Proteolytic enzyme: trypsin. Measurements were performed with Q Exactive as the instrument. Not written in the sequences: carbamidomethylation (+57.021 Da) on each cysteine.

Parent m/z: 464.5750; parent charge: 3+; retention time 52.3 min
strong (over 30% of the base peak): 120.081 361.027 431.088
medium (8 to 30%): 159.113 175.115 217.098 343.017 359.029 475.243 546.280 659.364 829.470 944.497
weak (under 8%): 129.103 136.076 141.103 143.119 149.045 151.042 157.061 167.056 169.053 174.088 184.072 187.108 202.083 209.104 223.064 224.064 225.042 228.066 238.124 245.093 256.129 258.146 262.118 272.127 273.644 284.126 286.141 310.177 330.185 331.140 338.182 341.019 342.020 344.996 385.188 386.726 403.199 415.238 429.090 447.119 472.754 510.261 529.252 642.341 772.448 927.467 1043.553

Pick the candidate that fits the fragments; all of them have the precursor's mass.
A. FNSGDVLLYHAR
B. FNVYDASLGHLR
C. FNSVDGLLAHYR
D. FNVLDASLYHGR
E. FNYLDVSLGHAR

(C)
How many b and y ions does each candidate match? 8 for A, 1 for B, 14 for C, 1 for D and 1 for E.

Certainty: high, 99%
Peak labels: 120.081 [immonium F], 136.076 [immonium Y], 159.113 [internal SV-CO], 174.088 [internal NS-CO], 184.072 [internal NS-H2O], 187.108 [internal SV], 202.083 [internal NS], 209.104 [internal AH], 238.124 [y(3)^2], 245.093 [b(2)-NH3], 262.118 [b(2)], 272.127 [internal VDG], 273.644 [y(4)^2], 286.141 [internal DGL], 330.185 [y(5)^2], 331.140 [b(3)-H2O], 338.182 [y(2)], 386.726 [y(6)^2], 415.238 [y(7)^2], 472.754 [y(8)^2], 475.243 [y(3)], 529.252 [y(4)-NH3], 546.280 [y(4)], 642.341 [y(5)-NH3], 659.364 [y(5)], 772.448 [y(6)], 829.470 [y(7)], 927.467 [y(8)-NH3], 944.497 [y(8)]